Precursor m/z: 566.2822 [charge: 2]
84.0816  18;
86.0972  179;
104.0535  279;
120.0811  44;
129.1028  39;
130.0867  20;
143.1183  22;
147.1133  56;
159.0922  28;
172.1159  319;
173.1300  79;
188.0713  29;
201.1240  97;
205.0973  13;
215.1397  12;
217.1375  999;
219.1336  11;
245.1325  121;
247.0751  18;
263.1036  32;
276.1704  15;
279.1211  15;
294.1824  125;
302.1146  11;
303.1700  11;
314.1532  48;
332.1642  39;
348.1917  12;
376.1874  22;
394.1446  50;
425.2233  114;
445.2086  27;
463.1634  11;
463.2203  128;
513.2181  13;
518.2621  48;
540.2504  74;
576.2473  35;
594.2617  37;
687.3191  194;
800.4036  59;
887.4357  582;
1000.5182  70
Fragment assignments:
147.11,y1 +K
294.18,y2 +F
425.22,y3 +M
540.25,y4 +D
687.32,y5 +F
800.40,y6 +I
887.44,y7 +S
1000.52,y8 +I
245.13,b2 +MI
332.16,b3 +S
129.10,y1-H2O
130.09,y1-NH3
276.17,y2-H2O
314.15,b3-H2O
217.14,a2
173.13,int. IS-CO
201.12,int. IS
247.08,int. DM
263.10,int. FD
348.19,int. SIF
376.19,int. IFD
394.14,int. FDM
463.22,int. SIFD
84.08,Imm-K-NH3
86.10,Imm-L/I
104.05,Imm-M
120.08,Imm-F
Candidate: MISIFDMFK
How sure: 99%
PTMs: none
Elemental formula: C53H82N10O13S2
Mass error: -0.5 ppm
Matched intensity: 85%
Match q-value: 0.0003
Observed mass: 1130.550 Da

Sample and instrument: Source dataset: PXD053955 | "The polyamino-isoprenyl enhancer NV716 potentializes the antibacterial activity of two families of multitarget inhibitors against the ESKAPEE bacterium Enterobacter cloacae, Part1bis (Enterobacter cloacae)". The sample derives from Enterobacter cloacae. Sample conditions: strain: ATCC 23355; material: cell lysate; extract: streptavidin enrichment of click-labelled proteins. The enzyme used for digestion was trypsin. The experiment used Q Exactive Plus as its mass spectrometer. Fragments with a clear isotope pattern were recalculated as singly charged ions.